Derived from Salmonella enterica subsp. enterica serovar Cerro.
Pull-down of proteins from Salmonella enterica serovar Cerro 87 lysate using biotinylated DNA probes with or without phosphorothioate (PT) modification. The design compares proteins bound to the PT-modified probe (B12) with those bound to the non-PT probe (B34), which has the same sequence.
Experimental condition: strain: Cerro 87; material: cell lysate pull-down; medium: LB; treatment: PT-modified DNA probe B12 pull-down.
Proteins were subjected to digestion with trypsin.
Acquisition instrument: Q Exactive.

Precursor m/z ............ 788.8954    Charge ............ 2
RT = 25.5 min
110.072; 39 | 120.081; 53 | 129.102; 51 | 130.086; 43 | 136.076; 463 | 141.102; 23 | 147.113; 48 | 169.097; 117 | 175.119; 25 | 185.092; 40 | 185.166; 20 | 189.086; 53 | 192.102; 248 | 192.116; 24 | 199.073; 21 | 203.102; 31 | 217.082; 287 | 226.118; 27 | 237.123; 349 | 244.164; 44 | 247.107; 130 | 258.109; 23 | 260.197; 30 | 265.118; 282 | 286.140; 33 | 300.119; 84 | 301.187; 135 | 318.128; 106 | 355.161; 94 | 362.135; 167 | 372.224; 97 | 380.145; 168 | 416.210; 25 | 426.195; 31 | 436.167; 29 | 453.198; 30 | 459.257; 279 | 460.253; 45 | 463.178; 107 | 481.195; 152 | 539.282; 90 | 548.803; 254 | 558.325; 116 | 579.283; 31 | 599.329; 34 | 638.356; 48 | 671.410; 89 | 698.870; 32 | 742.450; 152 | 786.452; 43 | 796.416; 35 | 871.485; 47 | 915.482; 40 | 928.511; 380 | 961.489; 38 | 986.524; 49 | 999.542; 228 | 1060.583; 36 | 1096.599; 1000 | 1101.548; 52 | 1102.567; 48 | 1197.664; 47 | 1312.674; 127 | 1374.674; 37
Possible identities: {"YTDTPAGEALVSAGPK": "secure, 99%"}
Chemical formula: C69H109N17O25
Monoisotopic mass: 1575.7781 Da
Precursor mass error: -1.1 ppm
Explained intensity: 83%
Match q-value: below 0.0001
Residues whose order the peaks leave open: Y1-T2
Ion assignments:
110.072; 39 ? | 120.081; 53 ? | 129.102; 51 y1-H2O | 130.086; 43 y1-NH3 | 136.076; 463 immonium Y | 141.102; 23 PA-CO internal | 147.113; 48 y1 | 169.097; 117 PA internal | 175.119; 25 ? | 185.092; 40 ? | 185.166; 20 ? | 189.086; 53 TD-CO internal | 192.102; 248 ? | 192.116; 24 ? | 199.073; 21 TD-H2O internal | 203.102; 31 ? | 217.082; 287 TD internal | 226.118; 27 PAG internal | 237.123; 349 a2 | 244.164; 44 y2 | 247.107; 130 b2-H2O | 258.109; 23 AGE internal | 260.197; 30 ? | 265.118; 282 b2 | 286.140; 33 ? | 300.119; 84 TDT-H2O internal | 301.187; 135 y3 | 318.128; 106 TDT internal | 355.161; 94 PAGE internal | 362.135; 167 b3-H2O | 372.224; 97 y4 | 380.145; 168 b3 | 416.210; 25 ? | 426.195; 31 PAGEA internal | 436.167; 29 ? | 453.198; 30 a4 | 459.257; 279 y5 | 460.253; 45 ? | 463.178; 107 b4-H2O | 481.195; 152 b4 | 539.282; 90 PAGEAL internal | 548.803; 254 y12++ | 558.325; 116 y6 | 579.283; 31 ? | 599.329; 34 y13++ | 638.356; 48 ? | 671.410; 89 y7 | 698.870; 32 ? | 742.450; 152 y8 | 786.452; 43 ? | 796.416; 35 ? | 871.485; 47 y9 | 915.482; 40 ? | 928.511; 380 y10 | 961.489; 38 ? | 986.524; 49 ? | 999.542; 228 y11 | 1060.583; 36 ? | 1096.599; 1000 y12 | 1101.548; 52 ? | 1102.567; 48 ? | 1197.664; 47 ? | 1312.674; 127 y14 | 1374.674; 37 ?